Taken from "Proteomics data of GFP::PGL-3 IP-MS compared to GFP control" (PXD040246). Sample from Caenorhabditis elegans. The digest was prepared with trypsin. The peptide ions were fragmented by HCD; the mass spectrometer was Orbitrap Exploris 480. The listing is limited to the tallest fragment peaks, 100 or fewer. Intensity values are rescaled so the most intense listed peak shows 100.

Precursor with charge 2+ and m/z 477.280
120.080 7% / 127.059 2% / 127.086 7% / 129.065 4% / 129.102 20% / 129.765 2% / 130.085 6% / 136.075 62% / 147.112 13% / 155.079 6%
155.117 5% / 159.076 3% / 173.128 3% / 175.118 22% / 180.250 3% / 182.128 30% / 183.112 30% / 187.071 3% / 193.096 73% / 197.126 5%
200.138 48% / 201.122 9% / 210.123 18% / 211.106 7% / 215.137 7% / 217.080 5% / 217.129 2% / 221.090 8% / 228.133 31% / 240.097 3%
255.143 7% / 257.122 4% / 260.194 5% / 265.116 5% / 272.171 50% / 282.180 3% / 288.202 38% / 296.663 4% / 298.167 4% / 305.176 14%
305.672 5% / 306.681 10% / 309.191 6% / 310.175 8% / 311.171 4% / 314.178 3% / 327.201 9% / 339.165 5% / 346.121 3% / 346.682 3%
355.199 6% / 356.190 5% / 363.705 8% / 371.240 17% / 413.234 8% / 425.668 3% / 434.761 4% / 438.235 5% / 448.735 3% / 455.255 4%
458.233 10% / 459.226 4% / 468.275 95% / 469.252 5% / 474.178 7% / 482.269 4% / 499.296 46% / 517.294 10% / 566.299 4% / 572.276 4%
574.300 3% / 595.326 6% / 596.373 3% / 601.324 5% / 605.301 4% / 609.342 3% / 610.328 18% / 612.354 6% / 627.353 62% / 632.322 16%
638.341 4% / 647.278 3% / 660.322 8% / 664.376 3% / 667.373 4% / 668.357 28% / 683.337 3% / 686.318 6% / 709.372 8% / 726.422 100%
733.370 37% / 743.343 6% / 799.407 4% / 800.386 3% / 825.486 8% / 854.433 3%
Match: QVVQQVPR (prob. 99%)
Modifications: none | Explained intensity: 48% | Backbone bonds with an ion: 7 of 7 | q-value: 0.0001 | Taxon: Caenorhabditis elegans | Residues whose order the peaks leave open: none
Ion assignments: y1 at 175.118, y2 at 272.171, y3 at 371.240, y4 at 499.296, y5 at 627.353, y5^2 at 314.178, y6 at 726.422, y7 at 825.486, b2 at 228.133, b3 at 327.201, b4 at 455.255, y2-NH3 at 255.143, y4-NH3 at 482.269, y5-NH3 at 610.328, y5-NH3^2 at 305.672, y6-NH3^2 at 355.199, b2-H2O at 210.123, b2-NH3 at 211.106, b3-H2O at 309.191, b3-NH3 at 310.175, b4-NH3 at 438.235, b6-H2O at 664.376, a2 at 200.138, parent-H2O^2 at 468.275, internal VP at 197.126, internal QQ at 257.122, internal VQQ at 356.190